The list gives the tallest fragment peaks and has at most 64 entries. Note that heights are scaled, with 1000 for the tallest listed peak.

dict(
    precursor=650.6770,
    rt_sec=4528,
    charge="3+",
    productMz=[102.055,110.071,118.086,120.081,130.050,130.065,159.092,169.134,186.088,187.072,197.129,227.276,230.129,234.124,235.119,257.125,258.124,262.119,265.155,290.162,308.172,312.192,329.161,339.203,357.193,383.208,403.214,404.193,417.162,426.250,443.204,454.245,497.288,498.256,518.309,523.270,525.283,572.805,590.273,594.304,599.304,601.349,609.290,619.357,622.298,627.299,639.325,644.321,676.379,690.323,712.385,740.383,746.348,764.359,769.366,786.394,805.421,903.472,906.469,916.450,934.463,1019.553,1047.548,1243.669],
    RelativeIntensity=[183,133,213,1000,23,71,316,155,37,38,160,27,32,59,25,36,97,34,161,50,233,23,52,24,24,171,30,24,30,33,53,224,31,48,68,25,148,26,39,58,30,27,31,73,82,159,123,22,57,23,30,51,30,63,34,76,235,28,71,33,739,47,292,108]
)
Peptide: AVHPLTGEEIPVWAANFV
Match probability: 99%
Elemental formula: C92H136N22O25 | Mass error: +2.3 ppm | Share of listed intensity explained: 88% | Cleavages seen: 11 of 17 | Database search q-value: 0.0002 | Neutral mass: 1949.009 Da | Cleavage: one end was not made by the enzyme | Residues whose order the peaks leave open: A1-H3, P4-L5, W13-N16
Fragment annotation: immonium F 120.081; b9 934.463; immonium W 159.092; b10 1047.548; b8 805.421; b3 308.172; int. PVWA 454.245; y1 118.086; immonium E 102.055; int. PVW 383.208; y2 265.155; int. PV 197.129; int. PLTGEE 627.299; int. PV-CO 169.134; int. PVWAA 525.283; immonium H 110.071; int. PVWAAN 639.325; b12 1243.669; int. WA 258.124; b6 619.357; a9 906.469; b5 518.309; int. NF-CO 234.124; b7 676.379; int. WAAN 443.204; int. WAA 329.161; b3-H2O 290.162; int. PLTGE 498.256; a10 1019.553; int. GE 187.072; int. AN 186.088; int. AAN 257.125; int. NF 262.119; b9-H2O 916.450; int. WA-CO 230.129; int. TGEE 417.162; b8++ 403.214; y8 903.472; b6-H2O 601.349; b11++ 572.805; int. HP 235.119; int. AANF 404.193; int. VWA 357.193; int. PLT 312.192; y6-NH3 690.323

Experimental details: enzyme=trypsin. Fragmentation by HCD.